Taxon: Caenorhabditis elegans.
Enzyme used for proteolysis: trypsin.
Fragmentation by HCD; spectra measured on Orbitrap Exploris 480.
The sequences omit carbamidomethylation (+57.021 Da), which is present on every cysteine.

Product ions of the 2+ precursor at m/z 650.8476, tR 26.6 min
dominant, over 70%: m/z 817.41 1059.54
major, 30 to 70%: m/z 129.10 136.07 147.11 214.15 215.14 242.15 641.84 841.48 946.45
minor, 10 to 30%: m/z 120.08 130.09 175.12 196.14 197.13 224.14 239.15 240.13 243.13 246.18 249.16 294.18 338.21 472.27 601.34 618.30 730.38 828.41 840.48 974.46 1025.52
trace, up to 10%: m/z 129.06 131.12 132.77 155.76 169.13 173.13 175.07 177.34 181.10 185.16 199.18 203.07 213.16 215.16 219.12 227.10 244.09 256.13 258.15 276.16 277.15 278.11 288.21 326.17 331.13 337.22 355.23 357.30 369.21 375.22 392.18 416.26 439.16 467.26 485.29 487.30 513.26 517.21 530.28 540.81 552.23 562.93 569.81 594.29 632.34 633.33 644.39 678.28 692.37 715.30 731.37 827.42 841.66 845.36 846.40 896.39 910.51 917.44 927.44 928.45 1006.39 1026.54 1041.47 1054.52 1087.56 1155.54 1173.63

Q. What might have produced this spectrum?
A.
1) QILESENAQLR, 0.99

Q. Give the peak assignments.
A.
1059.54  y9
817.41  y7
641.84  parent-H2O 2+
214.15  a2
946.45  y8
242.15  b2
175.12  y1
730.38  y6
224.14  b2-H2O
601.34  y5
338.21  b3-NH3
928.45  y8-H2O
487.30  y4
337.22  b3-H2O
416.26  y3
331.13  internal SEN
355.23  b3
530.28  y9 2+
288.21  y2